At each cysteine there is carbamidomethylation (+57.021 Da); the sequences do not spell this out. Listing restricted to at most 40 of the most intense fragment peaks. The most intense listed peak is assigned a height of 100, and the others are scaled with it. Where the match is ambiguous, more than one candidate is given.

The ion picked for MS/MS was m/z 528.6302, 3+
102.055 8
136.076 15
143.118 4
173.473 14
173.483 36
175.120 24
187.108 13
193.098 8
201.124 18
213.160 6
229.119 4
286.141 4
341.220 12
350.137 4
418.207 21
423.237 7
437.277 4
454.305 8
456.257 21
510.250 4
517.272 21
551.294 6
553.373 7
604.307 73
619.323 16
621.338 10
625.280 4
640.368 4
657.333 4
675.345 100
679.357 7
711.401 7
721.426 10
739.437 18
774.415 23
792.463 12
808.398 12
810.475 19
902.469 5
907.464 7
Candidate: QLVLVEGAVASVQDR (99%)
Molecular formula: C68H118N20O23
Theoretical neutral mass: 1582.8679 Da
Intensity explained: 69%
Bonds covered: 11 of 14
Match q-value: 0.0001
Source protein: Large ribosomal subunit protein uL4 (rplD, Q72CH9)
Protein positions: 190-204
Species: Nitratidesulfovibrio vulgaris
Peak assignments: Imm-E (102.055); y1 (175.120); int. SV (187.108); int. VE-CO (201.124); int. LV (213.160); int. VE (229.119); int. VEG (286.141); b3 (341.220); y3 (418.207); b4-NH3 (437.277); b4 (454.305); y4 (517.272); b5 (553.373); y5 (604.307); y6-H2O (657.333); y6 (675.345); b7-H2O (721.426); b7 (739.437); y7 (774.415); b8-H2O (792.463); b8 (810.475); y9 (902.469)

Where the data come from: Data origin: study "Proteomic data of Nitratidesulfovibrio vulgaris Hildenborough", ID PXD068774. Organism of origin: Nitratidesulfovibrio vulgaris str. Hildenborough. The sample: strain: Hildenborough DSM 644; material: whole cell pellet; treatment: no sulfamethoxazole; dose: 0 µM; medium: hydrogen, acetate, sulfate; time: day 31, late stationary phase; extract: tryptic digest of crude extract. Proteolysis: trypsin. Recorded with HCD fragmentation (instrument: Orbitrap Fusion).